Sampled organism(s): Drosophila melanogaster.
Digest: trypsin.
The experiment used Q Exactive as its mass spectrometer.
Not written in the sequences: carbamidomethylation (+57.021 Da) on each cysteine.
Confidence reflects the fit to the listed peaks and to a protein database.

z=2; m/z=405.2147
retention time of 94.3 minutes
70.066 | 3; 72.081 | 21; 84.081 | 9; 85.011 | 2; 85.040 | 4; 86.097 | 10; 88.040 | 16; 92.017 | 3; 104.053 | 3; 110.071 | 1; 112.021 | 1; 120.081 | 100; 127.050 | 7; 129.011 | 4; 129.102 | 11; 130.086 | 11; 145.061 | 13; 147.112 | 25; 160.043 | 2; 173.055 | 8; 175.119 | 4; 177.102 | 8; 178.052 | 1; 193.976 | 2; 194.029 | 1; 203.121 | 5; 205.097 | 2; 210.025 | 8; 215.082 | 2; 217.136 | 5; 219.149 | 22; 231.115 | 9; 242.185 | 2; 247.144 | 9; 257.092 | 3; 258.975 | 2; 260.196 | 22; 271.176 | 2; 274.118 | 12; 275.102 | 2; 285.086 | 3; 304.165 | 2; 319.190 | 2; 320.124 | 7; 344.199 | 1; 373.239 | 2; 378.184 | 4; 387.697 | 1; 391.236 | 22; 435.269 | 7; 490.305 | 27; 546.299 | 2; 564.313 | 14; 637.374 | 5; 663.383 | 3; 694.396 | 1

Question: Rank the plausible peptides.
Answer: N(+0.98)GFVMLK
Probability: 99%

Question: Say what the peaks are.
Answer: immonium V at 72.08, immonium K-NH3 at 84.08, immonium L/I at 86.10, a(1)+ at 88.04, immonium M at 104.05, immonium F at 120.08, y(1)-H2O+ at 129.10, y(1)-NH3+ at 130.09, a(2)+ at 145.06, y(1)+ at 147.11, b(2)+ at 173.06, int. GF-CO at 177.10, int. VM-CO at 203.12, int. GF at 205.10, int. FV-CO at 219.15, int. VM at 231.12, y(2)-H2O+ at 242.19, int. FV at 247.14, y(2)+ at 260.20, int. GFV at 304.17, y(5)++ at 319.19, b(3)+ at 320.12, int. VML at 344.20, int. FVM at 378.18, y(3)+ at 391.24, y(4)+ at 490.31, y(5)+ at 637.37, y(6)+ at 694.40

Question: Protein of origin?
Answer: Eukaryotic translation initiation factor 5A (eEF5, Q9GU68), residues 29 to 35.

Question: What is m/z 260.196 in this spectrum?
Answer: At m/z 260.196 the ion is y(2)+, which denotes the last 2 residues (LK), charge 1+.

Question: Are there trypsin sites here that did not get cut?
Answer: It has none.